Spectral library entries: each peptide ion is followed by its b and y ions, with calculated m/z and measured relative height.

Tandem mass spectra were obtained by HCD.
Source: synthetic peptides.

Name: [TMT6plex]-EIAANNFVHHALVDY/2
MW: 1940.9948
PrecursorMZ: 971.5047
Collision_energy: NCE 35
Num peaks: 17
182.081 6 y1
359.213 45 b1
472.297 34 b2
543.334 31 b3
613.330 88 b9²⁺
614.371 28 b4
681.859 64 b10²⁺
717.378 100 b11²⁺
728.414 36 b5
773.920 30 b12²⁺
823.454 6 b13²⁺
842.457 76 b6
854.416 12 y7
880.968 15 b14²⁺
989.525 79 b7
1088.594 81 b8
1225.653 16 b9

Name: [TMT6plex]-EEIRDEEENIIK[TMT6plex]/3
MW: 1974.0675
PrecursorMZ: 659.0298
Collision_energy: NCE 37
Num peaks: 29
359.213 18 b1
376.276 100 y1
379.224 12 b4²⁺
436.737 40 b5²⁺
488.255 43 b2
489.360 96 y2
501.259 22 b6²⁺
565.780 25 b7²⁺
601.339 18 b3
602.444 23 y3
630.301 34 b8²⁺
687.323 78 b9²⁺
716.487 24 y4
743.865 32 b10²⁺
744.417 41 y10²⁺
757.441 1 b4
800.407 16 b11²⁺
808.938 11 y11²⁺
845.529 11 y5
872.468 4 b5
974.572 7 y6
1001.510 1 b6
1103.615 5 y7
1130.553 3 b7
1218.641 4 y8
1259.595 4 b8
1373.638 9 b9
1486.722 5 b10
1599.806 3 b11

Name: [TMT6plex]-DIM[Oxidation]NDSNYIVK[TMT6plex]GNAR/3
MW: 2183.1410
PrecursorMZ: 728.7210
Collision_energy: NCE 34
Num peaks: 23
175.119 25 y1
246.156 3 y2
345.197 28 b1
387.743 3 y5²⁺
417.220 12 y4
437.277 6 y6²⁺
458.281 19 b2
493.819 7 y7²⁺
575.351 10 y8²⁺
605.317 3 b3
632.372 9 y9²⁺
675.888 100 y10²⁺
733.402 5 y11²⁺
774.478 7 y5
790.423 7 y12²⁺
834.386 13 b5
863.941 6 y13²⁺
873.547 12 y6
884.471 4 b11²⁺
920.483 5 y14²⁺
986.631 7 y7
1005.522 10 b14²⁺
1035.461 6 b7